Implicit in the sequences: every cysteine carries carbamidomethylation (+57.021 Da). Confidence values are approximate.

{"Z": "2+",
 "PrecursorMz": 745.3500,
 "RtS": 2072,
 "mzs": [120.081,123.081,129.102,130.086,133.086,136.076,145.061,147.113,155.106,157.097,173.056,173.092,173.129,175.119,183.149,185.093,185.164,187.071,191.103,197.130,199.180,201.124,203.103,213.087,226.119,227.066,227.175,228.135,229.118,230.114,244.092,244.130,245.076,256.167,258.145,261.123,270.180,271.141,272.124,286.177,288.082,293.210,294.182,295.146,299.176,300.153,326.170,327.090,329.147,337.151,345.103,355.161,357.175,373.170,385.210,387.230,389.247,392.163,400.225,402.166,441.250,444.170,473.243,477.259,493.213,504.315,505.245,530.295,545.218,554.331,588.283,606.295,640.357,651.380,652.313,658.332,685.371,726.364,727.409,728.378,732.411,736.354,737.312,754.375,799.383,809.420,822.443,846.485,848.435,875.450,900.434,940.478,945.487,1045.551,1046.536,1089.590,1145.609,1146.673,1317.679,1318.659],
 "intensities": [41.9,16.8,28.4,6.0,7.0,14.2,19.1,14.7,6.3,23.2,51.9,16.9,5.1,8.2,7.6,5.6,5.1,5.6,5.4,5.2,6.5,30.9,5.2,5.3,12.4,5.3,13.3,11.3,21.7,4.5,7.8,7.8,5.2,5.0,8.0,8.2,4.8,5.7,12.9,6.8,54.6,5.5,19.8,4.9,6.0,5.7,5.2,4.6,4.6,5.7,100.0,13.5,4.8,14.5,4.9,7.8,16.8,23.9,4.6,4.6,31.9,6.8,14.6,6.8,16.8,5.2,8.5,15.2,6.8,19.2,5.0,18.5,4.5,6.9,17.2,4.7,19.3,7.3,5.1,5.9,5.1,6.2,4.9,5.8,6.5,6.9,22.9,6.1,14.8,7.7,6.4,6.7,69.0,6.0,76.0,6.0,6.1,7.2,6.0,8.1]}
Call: (carb)-EDGVTPYMIFFK
Confidence: 99%
Alternative assignments: n/a
Precursor mass error: -7.0 ppm | Intensity explained: 62% | Backbone bonds with an ion: 11 of 11 | Precursor neutral mass: 1488.685 Da | Order not shown by the fragments: none
Peak labels: 120.081 [Imm-F] | 129.102 [y1-H2O] | 130.086 [y1-NH3] | 136.076 [Imm-Y] | 145.061 [a1] | 147.113 [y1] | 157.097 [int GV] | 173.056 [b1] | 173.129 [int VT-CO] | 201.124 [int VT] | 258.145 [int GVT] | 261.123 [int PY] | 272.124 [int DGV] | 288.082 [b2] | 294.182 [y2] | 295.146 [int FF] | 327.090 [b3-H2O] | 345.103 [b3] | 373.170 [int DGVT] | 392.163 [int PYM] | 441.250 [y3] | 444.170 [b4] | 473.243 [y7²⁺] | 493.213 [int TPYM] | 505.245 [int PYMI] | 545.218 [b5] | 554.331 [y4] | 652.313 [int PYMIF] | 685.371 [y5] | 736.354 [parent-H2O²⁺] | 799.383 [int PYMIFF] | 848.435 [y6] | 945.487 [y7] | 1046.536 [y8] | 1145.609 [y9]

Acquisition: Species of origin: Homo sapiens. Cleavage enzyme: trypsin. How were the ions fragmented? By HCD.